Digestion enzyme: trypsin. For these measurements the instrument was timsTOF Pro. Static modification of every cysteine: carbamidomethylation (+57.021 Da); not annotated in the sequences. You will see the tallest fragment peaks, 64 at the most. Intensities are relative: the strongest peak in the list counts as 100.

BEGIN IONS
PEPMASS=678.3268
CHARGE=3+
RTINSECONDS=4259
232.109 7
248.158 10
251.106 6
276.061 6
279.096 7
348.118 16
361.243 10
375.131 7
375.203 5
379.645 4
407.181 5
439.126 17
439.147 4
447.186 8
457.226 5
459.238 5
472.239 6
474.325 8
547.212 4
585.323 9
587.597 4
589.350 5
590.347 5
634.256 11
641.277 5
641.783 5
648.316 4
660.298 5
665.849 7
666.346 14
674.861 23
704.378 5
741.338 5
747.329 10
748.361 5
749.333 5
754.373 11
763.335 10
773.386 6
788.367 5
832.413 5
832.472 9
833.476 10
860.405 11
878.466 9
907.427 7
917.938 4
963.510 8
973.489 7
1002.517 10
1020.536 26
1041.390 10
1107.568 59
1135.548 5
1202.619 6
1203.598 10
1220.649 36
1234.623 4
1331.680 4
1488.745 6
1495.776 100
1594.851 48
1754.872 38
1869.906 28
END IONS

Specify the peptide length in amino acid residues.
Peptide length = 17 residues.

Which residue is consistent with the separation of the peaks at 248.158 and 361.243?
The observed gap, 113.085, agrees with the residue mass of leucine or isoleucine (L/I), 113.084.

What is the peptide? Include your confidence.
YDCVFQLSGMKDDIITK (prob. 0.99)

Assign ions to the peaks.
ion	m/z
y2	248.158
y3	361.243
y4	474.325
y5	589.350
y6	704.378
y7	832.472
y8	963.510
y9	1020.536
y10	1107.568
y11	1220.649
y12^2	674.861
y13	1495.776
y14	1594.851
y15	1754.872
y16	1869.906
b2	279.096
b3	439.126
y9-H2O	1002.517
y12-NH3	1331.680
y12-H2O^2	665.849
y12-NH3^2	666.346
DC internal	276.061
DCV internal	375.131
VFQ internal	375.203
DDII internal	457.226
KDDI internal	472.239